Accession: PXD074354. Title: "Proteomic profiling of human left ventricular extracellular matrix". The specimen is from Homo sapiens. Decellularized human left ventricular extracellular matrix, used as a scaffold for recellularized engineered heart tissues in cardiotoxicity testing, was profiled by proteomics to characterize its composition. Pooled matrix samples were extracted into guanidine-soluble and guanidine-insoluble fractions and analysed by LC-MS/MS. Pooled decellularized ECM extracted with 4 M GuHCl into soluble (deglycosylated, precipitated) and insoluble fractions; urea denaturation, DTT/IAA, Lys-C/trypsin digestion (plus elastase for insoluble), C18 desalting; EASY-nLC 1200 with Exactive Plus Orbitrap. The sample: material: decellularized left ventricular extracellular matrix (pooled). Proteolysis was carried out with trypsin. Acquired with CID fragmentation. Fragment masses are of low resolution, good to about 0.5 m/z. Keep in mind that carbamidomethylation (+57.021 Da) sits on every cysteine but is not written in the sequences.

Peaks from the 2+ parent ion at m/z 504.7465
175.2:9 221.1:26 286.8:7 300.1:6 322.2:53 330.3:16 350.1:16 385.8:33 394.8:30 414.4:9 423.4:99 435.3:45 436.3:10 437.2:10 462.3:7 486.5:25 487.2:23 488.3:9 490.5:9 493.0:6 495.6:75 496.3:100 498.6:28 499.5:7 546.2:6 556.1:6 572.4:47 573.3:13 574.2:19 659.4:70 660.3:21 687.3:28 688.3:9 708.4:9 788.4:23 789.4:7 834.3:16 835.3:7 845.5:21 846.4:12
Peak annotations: y1 +R (175.2), y2 +F (322.2), y3 +L (435.3), y4 +H (572.4), y4++ (286.8), y5 +S (659.4), y5++ (330.3), y6 +E (788.4), y6++ (394.8), y7 +G (845.5), y7++ (423.4), b2 +YG (221.1), b3 +E (350.1), b4 +S (437.2), b5 +H (574.2), b6 +L (687.3), b7 +F (834.3), y7-H2O++ (414.4), b5-H2O (556.1), a5 (546.2), precursor-H2O++ (495.6), y3 isotope (436.3), y4 isotope (573.3), y5 isotope (660.3), b6 isotope (688.3), y6 isotope (789.4), b7 isotope (835.3), y7 isotope (846.4)
Top hit: YGESHLFR
ID confidence: confident
Other contenders: none
PTMs: none | Calculated monoisotopic mass: 1007.4825 Da | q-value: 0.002 | Taxon: Homo sapiens | Neutral mass: 1007.478 Da